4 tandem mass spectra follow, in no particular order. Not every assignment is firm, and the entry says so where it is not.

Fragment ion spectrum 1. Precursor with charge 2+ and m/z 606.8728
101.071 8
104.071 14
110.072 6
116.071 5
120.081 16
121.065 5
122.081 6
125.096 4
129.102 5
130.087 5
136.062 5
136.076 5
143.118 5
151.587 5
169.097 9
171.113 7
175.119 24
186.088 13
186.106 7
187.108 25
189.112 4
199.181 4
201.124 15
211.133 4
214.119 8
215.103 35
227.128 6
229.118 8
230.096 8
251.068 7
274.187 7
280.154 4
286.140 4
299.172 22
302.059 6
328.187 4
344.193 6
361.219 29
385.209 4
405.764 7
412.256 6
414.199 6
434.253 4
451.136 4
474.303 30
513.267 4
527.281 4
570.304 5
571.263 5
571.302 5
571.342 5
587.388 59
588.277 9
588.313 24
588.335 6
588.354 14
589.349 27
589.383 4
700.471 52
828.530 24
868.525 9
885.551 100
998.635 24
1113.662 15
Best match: VDIGQIILSVR
ID confidence: fair
Lower-ranked matches: none
Measured neutral mass: 1211.731 Da
Interpreted peaks:
mz,ion
175.119,y1
274.187,y2
361.219,y3
474.303,y4
587.388,y5
700.471,y6
828.530,y7
885.551,y8
998.635,y9
1113.662,y10
215.103,b2
328.187,b3
385.209,b4
513.267,b5
344.193,y3-NH3
405.764,y7-H2O++
868.525,y8-NH3
187.108,a2
143.118,int IG-CO
171.113,int IG
186.088,int GQ
201.124,int LS
229.118,int DI
286.140,int DIG
299.172,int IGQ
412.256,int IGQI
414.199,int DIGQ
101.071,Imm-Q

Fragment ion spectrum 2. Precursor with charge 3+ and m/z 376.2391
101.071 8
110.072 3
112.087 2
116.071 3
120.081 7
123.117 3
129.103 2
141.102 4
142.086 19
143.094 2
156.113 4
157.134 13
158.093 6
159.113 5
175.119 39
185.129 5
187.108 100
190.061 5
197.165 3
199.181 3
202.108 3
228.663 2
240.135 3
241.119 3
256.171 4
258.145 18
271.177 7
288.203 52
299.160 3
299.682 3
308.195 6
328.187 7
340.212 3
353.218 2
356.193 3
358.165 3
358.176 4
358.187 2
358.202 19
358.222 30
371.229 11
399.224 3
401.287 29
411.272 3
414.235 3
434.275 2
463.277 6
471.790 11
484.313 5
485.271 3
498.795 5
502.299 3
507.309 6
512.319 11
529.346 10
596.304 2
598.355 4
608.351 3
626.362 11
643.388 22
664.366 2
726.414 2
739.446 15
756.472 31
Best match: LAK(+58.01)LNQLLR
ID confidence: fair
Lower-ranked matches: none
Measured neutral mass: 1125.695 Da
Interpreted peaks:
mz,ion
175.119,y1
288.203,y2
401.287,y3
529.346,y4
643.388,y5
756.472,y6
471.790,y7++
507.309,y8++
185.129,b2
371.229,b3
484.313,b4
598.355,b5
299.682,b5++
726.414,b6
158.093,y1-NH3
271.177,y2-NH3
512.319,y4-NH3
626.362,y5-NH3
739.446,y6-NH3
463.277,y7-NH3++
498.795,y8-NH3++
353.218,b3-H2O
157.134,a2
258.145,int AK(+58.01)
356.193,int LNQ
414.235,int K(+58.01)LN
485.271,int AK(+58.01)LN
101.071,Imm-Q
112.087,Imm-R-NH3

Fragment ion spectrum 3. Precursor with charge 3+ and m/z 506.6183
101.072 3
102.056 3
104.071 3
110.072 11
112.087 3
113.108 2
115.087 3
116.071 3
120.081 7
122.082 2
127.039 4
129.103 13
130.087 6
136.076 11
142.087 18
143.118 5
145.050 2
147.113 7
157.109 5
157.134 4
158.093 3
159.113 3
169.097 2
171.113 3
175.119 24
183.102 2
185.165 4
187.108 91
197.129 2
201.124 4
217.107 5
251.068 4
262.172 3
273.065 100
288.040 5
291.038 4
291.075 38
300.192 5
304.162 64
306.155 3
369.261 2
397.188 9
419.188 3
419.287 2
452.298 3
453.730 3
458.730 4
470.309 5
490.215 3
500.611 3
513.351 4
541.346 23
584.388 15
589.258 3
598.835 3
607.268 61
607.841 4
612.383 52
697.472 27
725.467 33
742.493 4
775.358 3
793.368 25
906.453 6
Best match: RVLTAALK(+58.01)TSDER
ID confidence: fair
Lower-ranked matches: none
Measured neutral mass: 1516.833 Da
Interpreted peaks:
mz,ion
175.119,y1
304.162,y2
419.188,y3
607.268,y5
793.368,y6
397.188,y6++
906.453,y7
453.730,y7++
369.261,b3
470.309,b4
541.346,b5
612.383,b6
725.467,b7
607.841,b11++
157.109,y1-H2O
158.093,y1-NH3
589.258,y5-H2O
775.358,y6-H2O
120.081,b2-NH3++
452.298,b4-H2O
262.172,b5-H2O++
598.835,b11-H2O++
513.351,a5
584.388,a6
697.472,a7
500.611,precursor-H2O+++
300.192,int LK(+58.01)
490.215,int K(+58.01)TSD
102.056,Imm-E
112.087,Imm-R-NH3

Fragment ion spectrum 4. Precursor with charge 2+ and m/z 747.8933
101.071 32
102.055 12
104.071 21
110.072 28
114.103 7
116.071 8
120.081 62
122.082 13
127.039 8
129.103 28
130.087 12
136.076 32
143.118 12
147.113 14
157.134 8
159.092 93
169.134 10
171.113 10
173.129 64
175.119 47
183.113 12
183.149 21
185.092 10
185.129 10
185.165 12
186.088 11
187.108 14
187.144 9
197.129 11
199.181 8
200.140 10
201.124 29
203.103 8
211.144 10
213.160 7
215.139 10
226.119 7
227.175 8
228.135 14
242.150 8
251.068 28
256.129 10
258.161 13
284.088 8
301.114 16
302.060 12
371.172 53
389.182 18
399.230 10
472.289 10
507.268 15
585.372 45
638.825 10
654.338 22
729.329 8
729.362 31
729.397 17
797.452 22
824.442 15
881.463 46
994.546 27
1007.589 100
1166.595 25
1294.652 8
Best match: SIQGDLGGIFGFQR
ID confidence: tentative
Lower-ranked matches: SIQGDIGGIFGFQR - tentative
Measured neutral mass: 1493.772 Da
Interpreted peaks under the best match:
mz,ion
175.119,y1
507.268,y4
654.338,y5
824.442,y7
881.463,y8
994.546,y9
1166.595,y11
1294.652,y12
201.124,b2
638.825,y12-H2O++
183.113,b2-H2O
173.129,a2
228.135,int LGG
301.114,int QGD
101.071,Imm-Q
120.081,Imm-F

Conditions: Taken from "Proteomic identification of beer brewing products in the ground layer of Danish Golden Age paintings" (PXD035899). The sample: material: painting ground layer (canvas). Enzymatic digestion was performed using trypsin. The measurements used Q Exactive HF as the mass spectrometer and HCD for fragmentation.